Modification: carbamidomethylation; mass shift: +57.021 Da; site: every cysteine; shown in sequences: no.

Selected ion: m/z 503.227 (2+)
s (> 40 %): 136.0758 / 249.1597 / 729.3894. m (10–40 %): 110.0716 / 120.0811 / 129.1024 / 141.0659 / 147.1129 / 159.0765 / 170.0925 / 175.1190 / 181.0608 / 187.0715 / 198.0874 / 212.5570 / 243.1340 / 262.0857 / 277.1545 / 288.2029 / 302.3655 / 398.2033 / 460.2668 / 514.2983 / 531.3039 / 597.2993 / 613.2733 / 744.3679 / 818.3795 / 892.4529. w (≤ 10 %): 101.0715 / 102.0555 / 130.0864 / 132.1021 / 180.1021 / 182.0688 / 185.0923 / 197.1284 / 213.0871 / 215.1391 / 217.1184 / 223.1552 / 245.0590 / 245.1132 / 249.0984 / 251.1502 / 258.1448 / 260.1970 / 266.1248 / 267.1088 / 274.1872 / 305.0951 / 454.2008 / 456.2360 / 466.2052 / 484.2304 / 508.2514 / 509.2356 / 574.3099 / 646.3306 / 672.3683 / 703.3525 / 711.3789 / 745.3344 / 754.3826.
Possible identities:
1. NM[Oxidation]FAQHEL | 99%
Molecular formula: C43H64N12O14S; Calculated mass: 1004.4386 Da; Share of listed intensity explained: 20%; Cleavages seen: 4 of 7; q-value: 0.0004; Termini: one end was not made by the enzyme; Order not shown by the fragments: N1-M2, A4-Q5, H6-E7
Peak assignments: 101.0715 imm(Q), 102.0555 imm(E), 110.0716 imm(H), 120.0811 imm(F), 132.1021 y1, 198.0874 b2-CH4SO, 243.1340 y2-H2O, 245.0590 b2-NH3, 262.0857 b2, 398.2033 y3, 508.2514 y4-H2O, 509.2356 y4-NH3, 597.2993 y5, 744.3679 y6

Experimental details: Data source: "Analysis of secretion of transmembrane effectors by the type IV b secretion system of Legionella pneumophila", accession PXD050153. The analysed material came from Legionella pneumophila. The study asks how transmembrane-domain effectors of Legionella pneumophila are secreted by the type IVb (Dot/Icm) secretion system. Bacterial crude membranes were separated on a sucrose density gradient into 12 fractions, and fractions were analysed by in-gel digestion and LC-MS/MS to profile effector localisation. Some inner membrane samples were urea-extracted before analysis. Proteins were subjected to digestion with trypsin. Note that the data were acquired on Q Exactive with HCD fragmentation.